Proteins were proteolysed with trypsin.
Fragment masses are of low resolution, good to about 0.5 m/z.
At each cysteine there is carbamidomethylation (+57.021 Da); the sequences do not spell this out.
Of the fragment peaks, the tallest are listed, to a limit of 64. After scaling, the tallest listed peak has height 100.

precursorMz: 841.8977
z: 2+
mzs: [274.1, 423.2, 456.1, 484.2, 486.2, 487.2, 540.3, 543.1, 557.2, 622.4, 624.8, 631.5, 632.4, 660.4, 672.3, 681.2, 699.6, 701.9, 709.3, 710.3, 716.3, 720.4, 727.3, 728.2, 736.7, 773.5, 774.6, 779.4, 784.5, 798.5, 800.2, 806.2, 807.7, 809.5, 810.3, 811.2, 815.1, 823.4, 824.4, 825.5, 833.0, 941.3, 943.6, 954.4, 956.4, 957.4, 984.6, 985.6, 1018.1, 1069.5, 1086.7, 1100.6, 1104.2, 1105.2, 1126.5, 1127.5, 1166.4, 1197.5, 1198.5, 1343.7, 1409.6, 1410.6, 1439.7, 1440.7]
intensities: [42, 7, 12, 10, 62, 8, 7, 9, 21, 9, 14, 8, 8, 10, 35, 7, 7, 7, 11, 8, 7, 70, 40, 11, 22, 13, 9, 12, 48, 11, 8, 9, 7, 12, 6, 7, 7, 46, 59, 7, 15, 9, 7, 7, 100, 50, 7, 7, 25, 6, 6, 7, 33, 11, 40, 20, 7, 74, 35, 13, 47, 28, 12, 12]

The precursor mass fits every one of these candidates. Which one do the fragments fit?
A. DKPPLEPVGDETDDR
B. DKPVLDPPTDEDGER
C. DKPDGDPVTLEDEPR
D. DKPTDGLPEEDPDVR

DKPTDGLPEEDPDVR, candidate D. Tally of matched b and y ions: 5 for A, 6 for B, 6 for C and 14 for D.

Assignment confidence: firm, 99%
Identified fragments: 274.1 -> y2; 486.2 -> y4; 487.2 -> y4 M+1; 540.3 -> b5-NH3; 557.2 -> b5; 672.3 -> y12^2; 709.3 -> b7-H2O; 720.4 -> y13^2; 727.3 -> b7; 728.2 -> b7 M+1; 784.5 -> y14^2; 824.4 -> b8; 825.5 -> b8 M+1; 833.0 -> p-H2O^2; 956.4 -> y8; 957.4 -> y8 M+1; 1069.5 -> y9; 1126.5 -> y10; 1127.5 -> y10 M+1; 1197.5 -> b11; 1198.5 -> b11 M+1; 1409.6 -> b13; 1410.6 -> b13 M+1; 1439.7 -> y13; 1440.7 -> y13 M+1